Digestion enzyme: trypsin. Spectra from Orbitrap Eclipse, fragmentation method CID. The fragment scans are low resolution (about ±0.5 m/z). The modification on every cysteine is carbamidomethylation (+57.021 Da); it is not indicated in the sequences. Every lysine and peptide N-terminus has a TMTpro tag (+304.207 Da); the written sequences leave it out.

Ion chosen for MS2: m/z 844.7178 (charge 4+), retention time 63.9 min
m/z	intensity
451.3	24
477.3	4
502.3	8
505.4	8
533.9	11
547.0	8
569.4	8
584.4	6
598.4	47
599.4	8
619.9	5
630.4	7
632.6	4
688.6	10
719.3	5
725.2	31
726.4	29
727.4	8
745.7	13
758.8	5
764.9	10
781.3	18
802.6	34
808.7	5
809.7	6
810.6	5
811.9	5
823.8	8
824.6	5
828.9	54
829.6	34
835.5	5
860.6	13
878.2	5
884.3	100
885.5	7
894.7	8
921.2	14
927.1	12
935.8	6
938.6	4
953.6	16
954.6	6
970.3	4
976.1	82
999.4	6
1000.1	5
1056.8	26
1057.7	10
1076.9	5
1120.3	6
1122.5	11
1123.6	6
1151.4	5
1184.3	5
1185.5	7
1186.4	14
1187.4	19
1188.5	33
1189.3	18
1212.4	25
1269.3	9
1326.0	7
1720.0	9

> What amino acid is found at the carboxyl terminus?
That is lysine (K).

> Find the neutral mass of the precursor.
3374.842 Da, which is the difference m/z − 1.00728 multiplied by 4.

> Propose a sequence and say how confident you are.
- GTM[Oxidation]SLQAGASKPDENPTINLQFK, 0.99

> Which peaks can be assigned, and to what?
451.3 -> y1, 477.3 -> y5^2+, 533.9 -> y6^2+ or b8^2+, 584.4 -> y7^2+, 598.4 -> y2, 599.4 -> y2 iso1, 828.9 -> b11^2+, 860.6 -> y12^2+, 938.6 -> b6, 953.6 -> y5, 954.6 -> y5 iso1, 1056.8 -> b15^2+, 1076.9 -> y13^2+, 1120.3 -> y14^2+, 1184.3 -> y16^2+, 1212.4 -> b18^2+, 1269.3 -> b19^2+, 1326.0 -> b20^2+, 1720.0 -> y12

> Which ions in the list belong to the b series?
b6, b11, b15, b18, b19 and b20.

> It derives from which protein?
AP-3 complex subunit mu-2 (AP3M2, P53677), residues 356 to 378.

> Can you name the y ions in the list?
y1, y2, y5, y7, y12, y13, y14 and y16.